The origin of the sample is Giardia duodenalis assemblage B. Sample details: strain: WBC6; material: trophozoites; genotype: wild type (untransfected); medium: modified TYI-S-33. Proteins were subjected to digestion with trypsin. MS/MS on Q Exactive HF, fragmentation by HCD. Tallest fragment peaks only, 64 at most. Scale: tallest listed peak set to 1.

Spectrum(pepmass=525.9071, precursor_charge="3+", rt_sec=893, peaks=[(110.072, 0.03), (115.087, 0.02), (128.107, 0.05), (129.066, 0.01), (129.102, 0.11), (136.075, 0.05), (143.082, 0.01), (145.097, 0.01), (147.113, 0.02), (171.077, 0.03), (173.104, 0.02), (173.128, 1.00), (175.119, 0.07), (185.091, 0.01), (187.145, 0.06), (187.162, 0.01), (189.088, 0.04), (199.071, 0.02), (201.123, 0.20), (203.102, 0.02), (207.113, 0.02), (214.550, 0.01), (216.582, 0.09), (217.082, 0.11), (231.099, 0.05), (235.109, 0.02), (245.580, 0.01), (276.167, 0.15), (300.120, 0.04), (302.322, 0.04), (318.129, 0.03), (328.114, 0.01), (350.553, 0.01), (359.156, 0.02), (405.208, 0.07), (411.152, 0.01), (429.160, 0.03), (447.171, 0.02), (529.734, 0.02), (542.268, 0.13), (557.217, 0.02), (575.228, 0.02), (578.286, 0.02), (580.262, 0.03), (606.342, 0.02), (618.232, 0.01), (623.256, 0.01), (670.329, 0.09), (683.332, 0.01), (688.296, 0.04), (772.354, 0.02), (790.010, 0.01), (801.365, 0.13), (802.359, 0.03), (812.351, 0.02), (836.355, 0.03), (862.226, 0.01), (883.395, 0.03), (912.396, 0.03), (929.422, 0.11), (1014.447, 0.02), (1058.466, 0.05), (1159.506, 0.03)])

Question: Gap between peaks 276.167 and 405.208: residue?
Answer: The interval measures 129.041 and matches glutamate (E), residue mass 129.043.

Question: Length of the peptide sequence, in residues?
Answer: Its length is 13 residues.

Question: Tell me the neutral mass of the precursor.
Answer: In daltons, 1574.699, from (m/z − 1.00728) × 3.

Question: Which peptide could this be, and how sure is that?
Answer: TVTDTEQMQHETR (secure, 99%)

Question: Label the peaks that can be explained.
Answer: {"110.072": "imm. H", "173.128": "a_2", "175.119": "y_1", "189.088": "TD-CO internal", "199.071": "TD-H2O internal", "201.123": "b_2", "203.102": "TE-CO internal", "217.082": "TD internal", "231.099": "TE internal", "276.167": "y_2", "300.120": "TDT-H2O internal", "318.129": "TDT internal", "359.156": "TEQ internal", "405.208": "y_3", "447.171": "TDTE internal", "529.734": "y_8++", "542.268": "y_4", "580.262": "y_9++", "670.329": "y_5", "688.296": "y_11++", "801.365": "y_6", "912.396": "y_7-NH3", "929.422": "y_7", "1058.466": "y_8", "1159.506": "y_9"}

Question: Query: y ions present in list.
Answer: y1, y2, y3, y4, y5, y6, y7, y8, y9 and y11.

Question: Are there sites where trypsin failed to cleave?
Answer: Zero.